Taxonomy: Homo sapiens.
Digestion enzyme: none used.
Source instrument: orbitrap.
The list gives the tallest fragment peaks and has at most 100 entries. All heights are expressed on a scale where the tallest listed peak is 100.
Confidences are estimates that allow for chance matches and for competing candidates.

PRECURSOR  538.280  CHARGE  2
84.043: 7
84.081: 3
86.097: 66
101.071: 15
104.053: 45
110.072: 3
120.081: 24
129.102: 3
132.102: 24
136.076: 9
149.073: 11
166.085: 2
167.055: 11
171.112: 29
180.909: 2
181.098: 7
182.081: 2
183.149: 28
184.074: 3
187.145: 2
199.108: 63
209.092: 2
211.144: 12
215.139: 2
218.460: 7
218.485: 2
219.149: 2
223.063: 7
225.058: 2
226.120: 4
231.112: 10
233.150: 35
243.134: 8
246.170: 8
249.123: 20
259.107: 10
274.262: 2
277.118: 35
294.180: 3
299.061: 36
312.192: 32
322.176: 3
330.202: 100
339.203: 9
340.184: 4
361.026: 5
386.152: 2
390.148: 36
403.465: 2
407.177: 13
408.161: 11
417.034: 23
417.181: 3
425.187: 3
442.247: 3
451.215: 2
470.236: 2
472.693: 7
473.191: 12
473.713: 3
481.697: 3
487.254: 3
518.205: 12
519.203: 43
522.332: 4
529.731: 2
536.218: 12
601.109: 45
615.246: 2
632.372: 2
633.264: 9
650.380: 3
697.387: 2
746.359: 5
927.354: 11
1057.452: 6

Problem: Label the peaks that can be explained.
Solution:
84.043  imm E-18
86.097  imm L/I
101.071  imm Q
104.053  imm M
120.081  imm F
132.102  y1
171.112  int(PT-28)
181.098  int(PT-18)
183.149  int(PI-28)
199.108  int(PT)
211.144  int(PI)
215.139  y2-18
226.120  int(QP)
233.150  y2
249.123  a2
259.107  b2-18
277.118  b2
312.192  y3-18
330.202  y3
339.203  int(QPI)
390.148  b3-18
407.177  int(FMQ)
408.161  b3
518.205  b4-18
522.332  y5-18
536.218  b4
633.264  b5
650.380  y6-18
746.359  b6

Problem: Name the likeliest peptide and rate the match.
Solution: EFMQPIPTI (prob. 99%)

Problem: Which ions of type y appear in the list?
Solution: y1, y2 and y3.

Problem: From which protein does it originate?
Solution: E3 ubiquitin-protein ligase TRIM23 (TRIM23, P36406), residues 428 to 436.

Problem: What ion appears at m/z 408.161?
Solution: The signal at m/z 408.161 is annotated b3: the first 3 residues (EFM), charge 1+.

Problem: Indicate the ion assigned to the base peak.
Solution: m/z 330.202, ion y3, the last 3 residues (PTI), charge 1+.